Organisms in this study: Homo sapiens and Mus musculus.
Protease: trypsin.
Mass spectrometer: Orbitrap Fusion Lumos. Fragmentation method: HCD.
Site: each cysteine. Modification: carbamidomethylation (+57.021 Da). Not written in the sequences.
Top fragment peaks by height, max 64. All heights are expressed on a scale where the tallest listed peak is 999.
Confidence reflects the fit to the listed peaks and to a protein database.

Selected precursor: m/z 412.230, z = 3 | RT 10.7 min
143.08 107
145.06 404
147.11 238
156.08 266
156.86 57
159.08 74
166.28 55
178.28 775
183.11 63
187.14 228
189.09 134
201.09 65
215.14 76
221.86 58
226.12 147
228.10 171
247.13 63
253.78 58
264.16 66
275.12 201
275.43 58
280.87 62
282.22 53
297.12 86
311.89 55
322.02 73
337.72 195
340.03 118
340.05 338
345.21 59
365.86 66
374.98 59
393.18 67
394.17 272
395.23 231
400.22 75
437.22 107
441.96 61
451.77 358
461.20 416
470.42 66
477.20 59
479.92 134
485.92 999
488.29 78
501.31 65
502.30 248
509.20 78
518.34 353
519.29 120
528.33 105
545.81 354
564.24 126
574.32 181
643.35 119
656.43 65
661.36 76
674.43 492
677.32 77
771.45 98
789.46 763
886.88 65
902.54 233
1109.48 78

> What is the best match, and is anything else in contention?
{"SGSTLDGVSRKK": 0.99}

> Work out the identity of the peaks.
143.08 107 none
145.06 404 b(2)
147.11 238 y(1)
156.08 266 none
156.86 57 none
159.08 74 none
166.28 55 none
178.28 775 none
183.11 63 none
187.14 228 none
189.09 134 none
201.09 65 none
215.14 76 none
221.86 58 none
226.12 147 none
228.10 171 none
247.13 63 none
253.78 58 none
264.16 66 none
275.12 201 none
275.43 58 none
280.87 62 none
282.22 53 none
297.12 86 none
311.89 55 none
322.02 73 none
337.72 195 y(6)^2+
340.03 118 none
340.05 338 none
345.21 59 none
365.86 66 none
374.98 59 none
393.18 67 none
394.17 272 none
395.23 231 y(7)^2+
400.22 75 none
437.22 107 none
441.96 61 none
451.77 358 y(8)^2+
461.20 416 none
470.42 66 none
477.20 59 none
479.92 134 none
485.92 999 none
488.29 78 none
501.31 65 y(4)-17
502.30 248 y(9)^2+
509.20 78 none
518.34 353 y(4)
519.29 120 none
528.33 105 none
545.81 354 y(10)^2+
564.24 126 none
574.32 181 y(11)^2+
643.35 119 none
656.43 65 y(6)-18
661.36 76 none
674.43 492 y(6)
677.32 77 none
771.45 98 y(7)-18
789.46 763 y(7)
886.88 65 none
902.54 233 y(8)
1109.48 78 none